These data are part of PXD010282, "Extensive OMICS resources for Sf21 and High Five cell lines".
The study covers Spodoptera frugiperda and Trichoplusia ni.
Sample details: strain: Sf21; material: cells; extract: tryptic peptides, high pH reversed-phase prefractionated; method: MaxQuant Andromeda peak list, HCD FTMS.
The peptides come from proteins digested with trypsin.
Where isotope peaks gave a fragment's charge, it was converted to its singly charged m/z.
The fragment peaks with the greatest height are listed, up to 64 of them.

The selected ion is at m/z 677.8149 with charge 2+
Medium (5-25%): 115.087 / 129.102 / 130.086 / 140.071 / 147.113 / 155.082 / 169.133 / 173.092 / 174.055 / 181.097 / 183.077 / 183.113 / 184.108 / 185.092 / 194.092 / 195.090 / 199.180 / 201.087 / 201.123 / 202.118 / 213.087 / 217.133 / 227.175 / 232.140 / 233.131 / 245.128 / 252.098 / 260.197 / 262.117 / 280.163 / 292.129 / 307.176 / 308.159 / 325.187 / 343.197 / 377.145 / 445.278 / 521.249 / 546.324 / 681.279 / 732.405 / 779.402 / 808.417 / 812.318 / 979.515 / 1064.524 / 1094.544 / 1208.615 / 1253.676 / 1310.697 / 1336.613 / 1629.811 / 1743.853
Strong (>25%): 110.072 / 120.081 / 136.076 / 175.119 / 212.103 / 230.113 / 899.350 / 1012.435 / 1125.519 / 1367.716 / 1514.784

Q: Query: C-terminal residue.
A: Arginine, i.e. R.

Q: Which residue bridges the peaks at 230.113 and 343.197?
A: The observed gap, 113.084, agrees with the residue mass of leucine or isoleucine (L/I), 113.084.

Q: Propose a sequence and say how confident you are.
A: QTLISMC(cam)SMAGR (99%)

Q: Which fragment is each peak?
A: 899.350 [y8], 1012.435 [y9], 212.103 [b2-H2O], 1125.519 [y10], 230.113 [b2], 175.119 [y1], 681.279 [y6], 812.318 [y7], 325.187 [b3-H2O], 343.197 [b3], 521.249 [y5], 202.118 [a2], 213.087 [b2-NH3], 232.140 [y2]

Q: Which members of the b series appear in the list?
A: b2 and b3.

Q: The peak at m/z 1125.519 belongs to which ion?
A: Peak m/z 1125.519 -> y10: the last 10 residues (LISMCSMAGR), charge 1+.